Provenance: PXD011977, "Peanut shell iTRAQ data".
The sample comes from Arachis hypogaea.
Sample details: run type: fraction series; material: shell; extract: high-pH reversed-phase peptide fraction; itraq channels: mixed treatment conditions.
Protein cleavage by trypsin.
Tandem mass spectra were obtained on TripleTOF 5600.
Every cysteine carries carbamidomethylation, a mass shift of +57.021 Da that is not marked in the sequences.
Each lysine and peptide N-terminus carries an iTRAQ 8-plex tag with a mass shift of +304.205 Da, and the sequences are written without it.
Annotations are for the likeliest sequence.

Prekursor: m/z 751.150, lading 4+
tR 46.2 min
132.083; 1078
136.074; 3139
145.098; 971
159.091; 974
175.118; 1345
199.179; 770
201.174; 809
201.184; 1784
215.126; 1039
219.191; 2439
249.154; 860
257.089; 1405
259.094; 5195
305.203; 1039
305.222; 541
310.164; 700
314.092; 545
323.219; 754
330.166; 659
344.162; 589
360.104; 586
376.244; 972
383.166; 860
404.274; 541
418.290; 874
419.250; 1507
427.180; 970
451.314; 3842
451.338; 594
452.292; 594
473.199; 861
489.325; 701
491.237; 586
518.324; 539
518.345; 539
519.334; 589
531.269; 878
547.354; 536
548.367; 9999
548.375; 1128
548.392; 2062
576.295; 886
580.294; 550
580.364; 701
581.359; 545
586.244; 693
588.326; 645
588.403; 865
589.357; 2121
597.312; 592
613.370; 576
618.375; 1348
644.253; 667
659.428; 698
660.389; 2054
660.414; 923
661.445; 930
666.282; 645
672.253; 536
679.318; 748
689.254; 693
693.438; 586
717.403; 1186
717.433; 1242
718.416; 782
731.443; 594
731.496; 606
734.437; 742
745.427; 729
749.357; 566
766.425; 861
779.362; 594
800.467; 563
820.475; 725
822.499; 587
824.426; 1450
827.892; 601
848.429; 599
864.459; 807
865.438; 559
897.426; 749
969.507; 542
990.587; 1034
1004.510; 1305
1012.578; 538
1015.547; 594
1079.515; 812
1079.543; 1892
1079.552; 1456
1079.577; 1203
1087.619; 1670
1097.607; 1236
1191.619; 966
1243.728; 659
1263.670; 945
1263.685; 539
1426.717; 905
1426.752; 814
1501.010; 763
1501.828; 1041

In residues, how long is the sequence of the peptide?
23 residues long.

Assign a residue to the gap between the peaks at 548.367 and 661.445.
Gap 113.078: leucine or isoleucine (L/I), residue mass 113.084.

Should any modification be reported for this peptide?
Yes, the peptide bears oxidation on M6.

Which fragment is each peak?
451.31 y1, 548.37 y2, 661.45 y3, 419.25 b1, 518.32 b2, 589.36 b3, 660.39 b4, 717.43 b5, 864.46 b6, 1079.54 b9, 1263.67 b11, 1426.72 b12, 1087.62 y7-H2O, 1004.51 b8-H2O, 1015.55 b9-CH4SO, 330.17 int. DTL, 360.10 int. DED, 136.07 Imm-Y

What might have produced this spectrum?
NVAAGM(ox)TGGLAYILDEDDTLIPK [99%]

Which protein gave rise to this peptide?
glutamate synthase (ferredoxin) (Ahy_B06g080360, A0A444YHX7), residues 1556 to 1578 (not unique: other genes encoding it, 1).

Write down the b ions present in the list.
b1, b2, b3, b4, b5, b6, b9, b11 and b12.

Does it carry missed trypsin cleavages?
The peptide contains none.

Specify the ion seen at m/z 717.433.
For m/z 717.433, the assignment is b5: the first 5 residues (NVAAG), charge 1+.